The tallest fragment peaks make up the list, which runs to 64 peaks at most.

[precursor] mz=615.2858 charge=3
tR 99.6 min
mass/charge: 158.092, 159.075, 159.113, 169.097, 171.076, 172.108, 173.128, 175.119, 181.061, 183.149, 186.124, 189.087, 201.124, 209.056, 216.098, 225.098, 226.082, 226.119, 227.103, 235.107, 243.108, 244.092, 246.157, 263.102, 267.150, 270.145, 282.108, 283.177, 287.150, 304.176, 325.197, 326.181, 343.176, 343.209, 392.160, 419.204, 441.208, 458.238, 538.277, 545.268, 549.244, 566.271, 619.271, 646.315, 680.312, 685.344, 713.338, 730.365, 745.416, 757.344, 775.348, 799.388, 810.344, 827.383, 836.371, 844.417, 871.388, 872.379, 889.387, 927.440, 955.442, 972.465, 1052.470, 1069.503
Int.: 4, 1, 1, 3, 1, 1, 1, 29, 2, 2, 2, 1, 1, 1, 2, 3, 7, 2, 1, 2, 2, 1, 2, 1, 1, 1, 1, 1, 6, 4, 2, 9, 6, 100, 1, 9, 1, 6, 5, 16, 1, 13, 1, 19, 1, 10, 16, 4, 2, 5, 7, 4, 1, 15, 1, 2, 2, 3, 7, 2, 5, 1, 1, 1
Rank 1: FRDFFNQNETSDPAR
Posterior probability: 0.99
Next best: nothing close
Error: +3.8 ppm
Intensity explained: 84%
Backbone bonds with an ion: 12 of 14
Protein: Probable ATP-dependent RNA helicase DHX35 (Dhx35, A2ACQ1)
Location: 216-230
Taxon: Mus musculus
Order not fixed by the main ion series: F1-R2, N8-E9
Ions assigned: y1-NH3 (158.09), int PA (169.10), int TS-H2O (171.08), y3++ (172.11), y1 (175.12), int TS (189.09), int NE-CO (216.10), int NE-H2O (226.08), int DF-CO (235.11), int NQ (243.11), int NE (244.09), y2 (246.16), int DF (263.10), b2-NH3 (287.15), b2 (304.18), y3-H2O (325.20), y3-NH3 (326.18), y3 (343.21), b3 (419.20), y4-NH3 (441.21), y4 (458.24), a4 (538.28), y5 (545.27), b4-NH3 (549.24), b4 (566.27), y6 (646.32), a5 (685.34), b5 (713.34), y7-H2O (757.34), a6 (799.39), b6 (827.38), y8-H2O (871.39), y8-NH3 (872.38), b7 (955.44), b8-NH3 (1052.47)

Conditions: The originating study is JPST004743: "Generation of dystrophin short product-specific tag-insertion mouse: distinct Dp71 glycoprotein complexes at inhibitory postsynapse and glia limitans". The specimen is from Mus musculus. Digestion protease: trypsin. Spectra were recorded on Q Exactive using HCD fragmentation.